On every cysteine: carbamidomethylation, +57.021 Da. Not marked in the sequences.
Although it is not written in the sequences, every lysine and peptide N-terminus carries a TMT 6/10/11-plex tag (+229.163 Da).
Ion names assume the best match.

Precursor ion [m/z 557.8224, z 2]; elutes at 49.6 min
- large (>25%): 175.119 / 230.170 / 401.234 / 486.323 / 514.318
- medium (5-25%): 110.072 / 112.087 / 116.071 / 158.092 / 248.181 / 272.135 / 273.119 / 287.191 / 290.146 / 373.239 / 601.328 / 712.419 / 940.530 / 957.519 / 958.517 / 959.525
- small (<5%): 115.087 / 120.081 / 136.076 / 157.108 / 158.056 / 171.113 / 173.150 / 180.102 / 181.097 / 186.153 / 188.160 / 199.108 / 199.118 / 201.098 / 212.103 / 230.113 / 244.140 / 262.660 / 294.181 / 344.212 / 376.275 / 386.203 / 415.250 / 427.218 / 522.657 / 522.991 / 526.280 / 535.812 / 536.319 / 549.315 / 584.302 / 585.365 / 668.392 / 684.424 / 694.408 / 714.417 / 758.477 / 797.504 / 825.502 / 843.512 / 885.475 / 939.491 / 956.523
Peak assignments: y1 +R (175.119), y2 +N(deam) (290.146), y5 +PTL (601.328), y6 +I (714.417), b1 +G (287.191), b2 +N (401.234), b3 +I (514.318), b5 +PT (712.419), b6 +L (825.502), b7 +N(deam) (940.530), y1-H2O (157.108), y1-NH3 (158.092), y2-H2O (272.135), y2-NH3 (273.119), y3-NH3 (386.203), y5-NH3 (584.302), b5-H2O (694.408), a2 (373.239), a3 (486.323), a5 (684.424), a6 (797.504), precursor-NH3²⁺ (549.315), PT-CO internal (171.113), PT-H2O internal (181.097), PT internal (199.108), PTLN(deam) internal (427.218), Imm-R-NH3 (112.087), intact tag (230.170)
Proposed peptide: GNIPTLN(deam)R
Confidence: confident
PTMs: deamidation on N7 | Share of listed intensity explained: 75% | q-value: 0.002 | Taxon: Mus musculus | Order not shown by the fragments: P4-T5

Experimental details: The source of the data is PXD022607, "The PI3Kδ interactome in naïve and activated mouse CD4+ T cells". Organism of origin: Mus musculus. Affinity purification of biotin-tagged PI3K p110δ from primary mouse CD4+ T cells, compared with control purifications from BirA-only mice, identifies the p110δ interactome. Purifications from unstimulated and TCR-stimulated cells were compared, and the interactome of naïve CD4+ T cells was compared with that of IL-2-expanded T cell blasts. Three independent experiments were TMT10plex-labelled and pooled. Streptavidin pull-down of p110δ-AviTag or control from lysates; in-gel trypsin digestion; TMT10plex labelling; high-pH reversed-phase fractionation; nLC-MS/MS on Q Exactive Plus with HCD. The sample: material: CD4+ T cell blasts; extract: streptavidin affinity purification; mixed: p110δ-AviTag vs control pull-down, unstimulated vs TCR-stimulated. Peptides were generated by digestion with trypsin. Mass spectrometer: Q Exactive Plus. Fragmentation method: HCD.